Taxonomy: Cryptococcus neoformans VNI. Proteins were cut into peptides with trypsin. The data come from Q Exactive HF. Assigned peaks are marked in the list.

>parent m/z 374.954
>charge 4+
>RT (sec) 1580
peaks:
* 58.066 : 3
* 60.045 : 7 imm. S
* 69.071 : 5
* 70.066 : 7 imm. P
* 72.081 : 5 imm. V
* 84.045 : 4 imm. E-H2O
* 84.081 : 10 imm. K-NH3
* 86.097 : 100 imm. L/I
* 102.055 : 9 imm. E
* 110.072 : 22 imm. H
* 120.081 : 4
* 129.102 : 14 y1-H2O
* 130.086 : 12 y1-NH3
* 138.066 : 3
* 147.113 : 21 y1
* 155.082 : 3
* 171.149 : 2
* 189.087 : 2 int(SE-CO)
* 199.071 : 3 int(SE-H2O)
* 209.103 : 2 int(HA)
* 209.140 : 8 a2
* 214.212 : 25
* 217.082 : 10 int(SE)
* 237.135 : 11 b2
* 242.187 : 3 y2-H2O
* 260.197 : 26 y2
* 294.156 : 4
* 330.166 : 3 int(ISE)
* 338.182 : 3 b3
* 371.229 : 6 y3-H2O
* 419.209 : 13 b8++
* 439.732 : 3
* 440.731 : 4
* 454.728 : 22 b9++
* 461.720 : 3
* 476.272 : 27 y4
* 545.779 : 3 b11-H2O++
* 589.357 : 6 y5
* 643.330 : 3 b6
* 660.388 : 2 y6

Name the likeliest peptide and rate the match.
{"HVTPHAHGAISEIK": "99%"}

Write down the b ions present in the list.
b2, b3, b6, b8 and b9.

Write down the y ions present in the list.
y1, y2, y4, y5 and y6.

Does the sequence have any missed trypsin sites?
Missed cleavages: none.

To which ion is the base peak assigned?
m/z 86.097 corresponds to imm. L/I, i.e. the immonium ion of leucine or isoleucine.